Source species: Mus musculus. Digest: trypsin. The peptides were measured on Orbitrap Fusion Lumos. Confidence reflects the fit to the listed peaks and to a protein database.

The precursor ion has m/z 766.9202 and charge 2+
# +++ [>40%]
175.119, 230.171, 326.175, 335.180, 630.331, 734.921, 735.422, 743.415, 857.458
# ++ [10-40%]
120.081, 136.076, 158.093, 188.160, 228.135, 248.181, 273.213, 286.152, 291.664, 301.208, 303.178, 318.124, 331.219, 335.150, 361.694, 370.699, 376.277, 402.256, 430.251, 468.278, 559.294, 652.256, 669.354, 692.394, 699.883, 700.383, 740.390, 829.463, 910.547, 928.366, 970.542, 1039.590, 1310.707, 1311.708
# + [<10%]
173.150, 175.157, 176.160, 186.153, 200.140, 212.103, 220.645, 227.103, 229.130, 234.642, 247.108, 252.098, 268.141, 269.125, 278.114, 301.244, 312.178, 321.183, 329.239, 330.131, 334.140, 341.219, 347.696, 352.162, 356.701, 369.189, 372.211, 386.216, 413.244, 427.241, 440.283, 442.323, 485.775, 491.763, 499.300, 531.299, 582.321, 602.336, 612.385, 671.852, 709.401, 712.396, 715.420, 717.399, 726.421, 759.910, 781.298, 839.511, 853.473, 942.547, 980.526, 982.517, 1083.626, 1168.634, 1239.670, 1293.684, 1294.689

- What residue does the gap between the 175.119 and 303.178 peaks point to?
  Gap: 128.059 | Match: glutamine (Q) | Residue mass: 128.059

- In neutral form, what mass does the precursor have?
  1531.826 Da, from (m/z − 1.00728) × 2.

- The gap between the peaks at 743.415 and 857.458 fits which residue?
  The gap equals 114.043 and corresponds to asparagine (N), which has a residue mass of 114.043.

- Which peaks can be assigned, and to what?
  175.119 = y1, 303.178 = y2, 301.208 = b1, 430.251 = b2, 559.294 = b3, 630.331 = b4, 743.415 = b5, 857.458 = b6, 970.542 = b7, 1083.626 = b8, 158.093 = y1-NH3, 286.152 = y2-NH3, 386.216 = y3-CH4SO, 499.300 = y4-CH4SO, 612.385 = y5-CH4SO, 839.511 = y7-CH4SO, 910.547 = y8-CH4SO, 1039.590 = y9-CH4SO, 1168.634 = y10-CH4SO, 273.213 = a1, 402.256 = a2, 531.299 = a3, 602.336 = a4, 715.420 = a5, 829.463 = a6, 942.547 = a7, 734.921 = parent-CH4SO++, 330.131 = int. EEA, 341.219 = int. LNL, 230.171 = cleaved tag, 735.422 = parent-CH4SO++ iso1

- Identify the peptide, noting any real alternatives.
  [TMT6plex]-AEEALNLLM[Oxidation]QR (99%)